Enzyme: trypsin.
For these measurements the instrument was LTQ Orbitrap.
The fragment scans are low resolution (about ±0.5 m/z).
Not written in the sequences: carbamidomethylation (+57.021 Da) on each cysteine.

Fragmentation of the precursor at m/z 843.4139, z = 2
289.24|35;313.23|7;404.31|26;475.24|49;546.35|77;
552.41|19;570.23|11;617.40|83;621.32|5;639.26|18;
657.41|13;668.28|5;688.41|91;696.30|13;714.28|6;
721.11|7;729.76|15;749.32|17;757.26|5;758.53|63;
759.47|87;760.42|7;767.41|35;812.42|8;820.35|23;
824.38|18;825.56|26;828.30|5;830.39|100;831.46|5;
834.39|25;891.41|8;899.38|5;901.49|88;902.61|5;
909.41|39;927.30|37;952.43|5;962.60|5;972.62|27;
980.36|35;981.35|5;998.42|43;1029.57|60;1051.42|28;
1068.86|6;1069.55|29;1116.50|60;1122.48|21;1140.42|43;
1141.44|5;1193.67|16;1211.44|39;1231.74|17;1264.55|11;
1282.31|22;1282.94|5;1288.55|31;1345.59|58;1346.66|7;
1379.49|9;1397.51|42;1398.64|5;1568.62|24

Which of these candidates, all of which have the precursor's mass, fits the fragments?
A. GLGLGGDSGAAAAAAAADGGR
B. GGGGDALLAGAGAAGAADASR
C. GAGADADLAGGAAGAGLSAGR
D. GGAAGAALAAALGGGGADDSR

GLGLGGDSGAAAAAAAADGGR, labeled A. Matched ions (b and y): 27 for A, 1 for B, 6 for C and 1 for D.

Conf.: 0.99
Labelled peaks:
289.24: y3 +GGR
404.31: y4 +D
475.24: y5 +A
546.35: y6 +A
617.40: y7 +A
688.41: y8 +A
759.47: y9 +A
830.39: y10 +A
901.49: y11 +A
972.62: y12 +A
1029.57: y13 +G
1116.50: y14 +S
1231.74: y15 +D
1288.55: y16 +G
1345.59: y17 +G
729.76: y18 2+ +L
758.53: y19 2+ +G
570.23: b7
657.41: b8 +S
714.28: b9 +G
927.30: b12 +AAA
998.42: b13 +A
1069.55: b14 +A
1140.42: b15 +A
1211.44: b16 +A
1397.51: b18 +AD
812.42: y10-H2O
749.32: y19-H2O 2+
552.41: b7-H2O
639.26: b8-H2O
696.30: b9-H2O
767.41: b10-H2O
909.41: b12-H2O
1051.42: b14-H2O
1122.48: b15-H2O
1193.67: b16-H2O
1264.55: b17-H2O
1379.49: b18-H2O
313.23: a4
757.26: a10
828.30: a11
899.38: a12
834.39: precursor-H2O 2+
760.42: y9 M+1
831.46: y10 M+1
902.61: y11 M+1
1141.44: b15 M+1
1346.66: y17 M+1
1398.64: b18 M+1